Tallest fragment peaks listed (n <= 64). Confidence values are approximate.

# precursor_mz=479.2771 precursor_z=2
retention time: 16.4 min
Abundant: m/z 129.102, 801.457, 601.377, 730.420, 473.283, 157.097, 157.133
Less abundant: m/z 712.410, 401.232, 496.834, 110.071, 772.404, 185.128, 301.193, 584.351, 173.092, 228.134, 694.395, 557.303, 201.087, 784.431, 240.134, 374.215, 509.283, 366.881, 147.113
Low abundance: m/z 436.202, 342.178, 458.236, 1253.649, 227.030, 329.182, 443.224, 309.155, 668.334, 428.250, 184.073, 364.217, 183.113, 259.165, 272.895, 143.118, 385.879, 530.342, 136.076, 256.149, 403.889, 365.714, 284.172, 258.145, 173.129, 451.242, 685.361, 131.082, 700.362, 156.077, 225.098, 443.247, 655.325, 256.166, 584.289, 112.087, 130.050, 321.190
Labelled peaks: 374.22 is y3 +RQA | 473.28 is y4 +V | 601.38 is y5 +K | 301.19 is y5^2+ | 730.42 is y6 +E | 365.71 is y6^2+ | 801.46 is y7 +A | 401.23 is y7^2+ | 157.10 is b2 +GV | 228.13 is b3 +A | 201.09 is y2-NH3 | 712.41 is y6-H2O | 784.43 is y7-NH3 | 129.10 is a2 | 240.13 is EK-H2O internal | 258.15 is EK internal | 329.18 is AEK internal | 428.25 is VAEK internal | 112.09 is imm R-NH3
Putative peptide: GVAEKVRQA [0.99]
Modifications: none
Chemical formula: C40H72N14O13
Monoisotopic mass: 956.5403 Da
Precursor mass error: -0.7 ppm
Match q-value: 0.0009
From protein: Phosphatidylinositol 4-phosphate 3-kinase C2 domain-containing subunit alpha (PIK3C2A, O00443)
Position in protein: 1058-1066
Neutral mass: 956.540 Da
Order not fixed by the main ion series: G1-V2, R7-A9

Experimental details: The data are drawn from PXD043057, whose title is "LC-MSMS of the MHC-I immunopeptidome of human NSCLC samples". Species of origin: Homo sapiens. No protease was added before measurement. Analysis was carried out on orbitrap.